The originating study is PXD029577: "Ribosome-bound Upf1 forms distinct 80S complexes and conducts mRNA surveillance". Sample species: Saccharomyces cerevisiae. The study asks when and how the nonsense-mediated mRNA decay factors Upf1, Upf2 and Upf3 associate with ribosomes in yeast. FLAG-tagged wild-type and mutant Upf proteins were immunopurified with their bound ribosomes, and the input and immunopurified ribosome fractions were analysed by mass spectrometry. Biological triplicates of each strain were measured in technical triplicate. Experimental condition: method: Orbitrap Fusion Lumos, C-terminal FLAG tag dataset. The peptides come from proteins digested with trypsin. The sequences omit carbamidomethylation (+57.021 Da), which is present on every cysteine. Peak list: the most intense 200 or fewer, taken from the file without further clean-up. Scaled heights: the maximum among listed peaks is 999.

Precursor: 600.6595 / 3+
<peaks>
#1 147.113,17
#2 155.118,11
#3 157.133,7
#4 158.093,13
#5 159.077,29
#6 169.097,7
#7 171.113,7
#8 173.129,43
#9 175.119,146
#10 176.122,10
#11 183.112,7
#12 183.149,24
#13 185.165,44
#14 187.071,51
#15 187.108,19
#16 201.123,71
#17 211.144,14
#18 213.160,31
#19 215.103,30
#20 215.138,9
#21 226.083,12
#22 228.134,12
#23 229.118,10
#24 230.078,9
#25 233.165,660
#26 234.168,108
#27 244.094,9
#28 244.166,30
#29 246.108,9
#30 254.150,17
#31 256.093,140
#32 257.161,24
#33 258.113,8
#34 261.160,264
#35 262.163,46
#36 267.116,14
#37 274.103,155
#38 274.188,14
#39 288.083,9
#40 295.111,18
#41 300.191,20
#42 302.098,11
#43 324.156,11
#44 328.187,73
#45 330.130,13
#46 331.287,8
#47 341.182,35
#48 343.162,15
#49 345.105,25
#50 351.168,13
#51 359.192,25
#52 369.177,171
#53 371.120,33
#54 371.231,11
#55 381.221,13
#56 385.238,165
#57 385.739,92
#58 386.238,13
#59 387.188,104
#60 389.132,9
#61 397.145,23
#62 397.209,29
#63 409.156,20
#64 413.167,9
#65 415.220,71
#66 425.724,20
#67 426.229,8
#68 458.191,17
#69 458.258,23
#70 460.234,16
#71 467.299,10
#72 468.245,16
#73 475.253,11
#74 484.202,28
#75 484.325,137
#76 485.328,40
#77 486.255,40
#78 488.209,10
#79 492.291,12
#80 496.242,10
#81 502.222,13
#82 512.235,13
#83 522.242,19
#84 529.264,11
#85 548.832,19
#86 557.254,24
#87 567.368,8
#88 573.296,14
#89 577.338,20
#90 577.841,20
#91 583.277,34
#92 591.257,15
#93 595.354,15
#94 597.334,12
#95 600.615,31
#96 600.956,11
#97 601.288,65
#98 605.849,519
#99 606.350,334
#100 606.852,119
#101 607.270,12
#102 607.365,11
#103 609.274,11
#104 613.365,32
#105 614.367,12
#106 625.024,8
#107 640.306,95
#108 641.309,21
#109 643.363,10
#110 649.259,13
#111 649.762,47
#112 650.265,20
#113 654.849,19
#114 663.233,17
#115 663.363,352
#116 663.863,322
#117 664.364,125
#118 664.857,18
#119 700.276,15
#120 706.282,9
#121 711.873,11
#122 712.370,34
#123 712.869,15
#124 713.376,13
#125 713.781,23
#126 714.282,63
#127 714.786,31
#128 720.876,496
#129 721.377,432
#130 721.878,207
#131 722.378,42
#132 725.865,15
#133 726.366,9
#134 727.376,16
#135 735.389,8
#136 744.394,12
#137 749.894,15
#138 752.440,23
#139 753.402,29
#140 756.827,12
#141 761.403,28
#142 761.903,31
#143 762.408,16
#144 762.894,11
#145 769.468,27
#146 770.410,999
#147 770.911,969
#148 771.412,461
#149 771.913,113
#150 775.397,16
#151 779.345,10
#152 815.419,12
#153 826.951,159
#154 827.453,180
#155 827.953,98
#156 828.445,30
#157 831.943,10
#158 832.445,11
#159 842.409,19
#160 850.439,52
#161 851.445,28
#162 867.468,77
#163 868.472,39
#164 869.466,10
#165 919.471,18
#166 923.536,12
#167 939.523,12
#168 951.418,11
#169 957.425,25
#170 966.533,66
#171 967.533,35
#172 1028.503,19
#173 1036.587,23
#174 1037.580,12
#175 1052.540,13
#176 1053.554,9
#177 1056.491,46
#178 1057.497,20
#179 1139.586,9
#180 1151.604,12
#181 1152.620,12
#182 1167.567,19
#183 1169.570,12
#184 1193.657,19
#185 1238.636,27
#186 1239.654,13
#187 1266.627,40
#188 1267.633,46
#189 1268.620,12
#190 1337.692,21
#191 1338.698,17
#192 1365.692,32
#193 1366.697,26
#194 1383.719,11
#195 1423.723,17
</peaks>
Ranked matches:
1) FLVDDGGLVDREPIVR [confident]
Theoretical neutral mass: 1798.9577 Da
Precursor mass error: -0.6 ppm
Intensity explained: 74%
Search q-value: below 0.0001
Source protein: eIF-2-alpha kinase activator GCN1 (GCN1, P33892)
Neutral mass: 1798.957 Da
Ions assigned: 175.119 = y1+; 274.188 = y2+; 484.325 = y4+; 613.365 = y5+; 769.468 = y6+; 385.238 = y6++; 492.291 = y8++; 548.832 = y9++; 577.338 = y10++; 605.849 = y11++; 663.363 = y12++; 720.876 = y13++; 770.410 = y14++; 826.951 = y15++; 261.160 = b2+; 475.253 = b4+; 158.093 = y1-NH3+; 257.161 = y2-NH3+; 467.299 = y4-NH3+; 595.354 = y5-H2O+; 752.440 = y6-NH3+; 867.468 = y7-NH3+; 966.533 = y8-NH3+; 1193.657 = y11-NH3+; 597.334 = y11-NH3++; 654.849 = y12-NH3++; 1423.723 = y13-NH3+; 711.873 = y13-H2O++; 712.370 = y13-NH3++; 761.403 = y14-H2O++; 761.903 = y14-NH3++; 233.165 = a2+; 171.113 = internal-GL; 183.149 = internal-PI-CO; 185.165 = internal-LV-CO; 187.108 = internal-VD-CO; 211.144 = internal-PI; 213.160 = internal-LV; 215.103 = internal-VD; 228.134 = internal-GGL; 230.078 = internal-DGG; 288.083 = internal-DDG; 328.187 = internal-LVD; 330.130 = internal-VDD; 343.162 = internal-DGGL; 345.105 = internal-DDGG; 176.122 = y1+ M+1; 234.168 = a2+ M+1; 262.163 = b2+ M+1; 385.739 = y6++ M+1; 386.238 = y6++ M+2; 485.328 = y4+ M+1; 577.841 = y10++ M+1; 606.350 = y11++ M+1; 606.852 = y11++ M+2; 614.367 = y5+ M+1; 663.863 = y12++ M+1; 664.364 = y12++ M+2; 712.869 = y13-NH3++ M+1; 713.376 = y13-NH3++ M+2; 721.377 = y13++ M+1; 721.878 = y13++ M+2; 722.378 = y13++ M+3; 762.408 = y14-NH3++ M+1; 770.911 = y14++ M+1; 771.412 = y14++ M+2; 771.913 = y14++ M+3; 827.453 = y15++ M+1; 827.953 = y15++ M+2; 868.472 = y7-NH3+ M+1; 967.533 = y8-NH3+ M+1